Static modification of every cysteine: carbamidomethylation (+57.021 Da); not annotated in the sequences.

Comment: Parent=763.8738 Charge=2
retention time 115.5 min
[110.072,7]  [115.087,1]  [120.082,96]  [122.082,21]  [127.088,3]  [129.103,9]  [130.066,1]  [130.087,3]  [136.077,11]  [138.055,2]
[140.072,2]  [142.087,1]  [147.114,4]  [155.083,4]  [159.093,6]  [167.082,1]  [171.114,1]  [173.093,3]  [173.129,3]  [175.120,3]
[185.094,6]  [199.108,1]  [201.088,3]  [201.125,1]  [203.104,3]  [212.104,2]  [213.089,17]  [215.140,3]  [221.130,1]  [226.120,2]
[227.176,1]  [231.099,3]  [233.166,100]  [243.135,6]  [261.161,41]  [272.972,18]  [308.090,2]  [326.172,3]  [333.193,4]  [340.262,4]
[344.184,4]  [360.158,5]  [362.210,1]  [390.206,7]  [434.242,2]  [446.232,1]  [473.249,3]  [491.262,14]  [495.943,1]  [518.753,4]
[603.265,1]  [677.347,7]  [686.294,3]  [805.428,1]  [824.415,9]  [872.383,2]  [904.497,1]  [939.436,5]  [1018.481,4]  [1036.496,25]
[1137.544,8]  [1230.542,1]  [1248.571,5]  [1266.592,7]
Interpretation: FLETPDFWGTWK (very high)
Molecular formula: C76H99N15O19 | Calculated monoisotopic mass: 1525.7242 Da | Matched intensity: 79% | Backbone bonds with an ion: 10 of 11 | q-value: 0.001 | Neutral mass: 1525.733 Da | Termini: one end was not made by the enzyme | Residues the ladder does not order: F1-L2
Peak identities: 147.114 (y(1)), 333.193 (y(2)), 434.242 (y(3)), 491.262 (y(4)), 677.347 (y(5)), 824.415 (y(6)), 939.436 (y(7)), 518.753 (y(8)^2), 1137.544 (y(9)), 1266.592 (y(10)), 261.161 (b(2)), 390.206 (b(3)), 1036.496 (b(8)), 129.103 (y(1)-18), 130.087 (y(1)-17), 473.249 (y(4)-18), 1248.571 (y(10)-18), 1018.481 (b(8)-18), 233.166 (a(2)), 362.210 (a(3)), 171.114 (internal TP-28), 185.094 (internal PD-28), 199.108 (internal TP), 203.104 (internal ET-28), 213.089 (internal PD), 215.140 (internal LE-28), 231.099 (internal ET), 243.135 (internal LE), 326.172 (internal LET-18), 344.184 (internal LET), 360.158 (internal PDF), 120.082 (immonium F), 159.093 (immonium W)

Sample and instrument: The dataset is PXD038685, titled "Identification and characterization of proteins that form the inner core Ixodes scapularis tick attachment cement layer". The study covers Ixodes scapularis and Oryctolagus cuniculus. The sample: extract: urea protein extract, trypsin digest. Peptides were generated by digestion with trypsin. Source instrument: Q Exactive HF.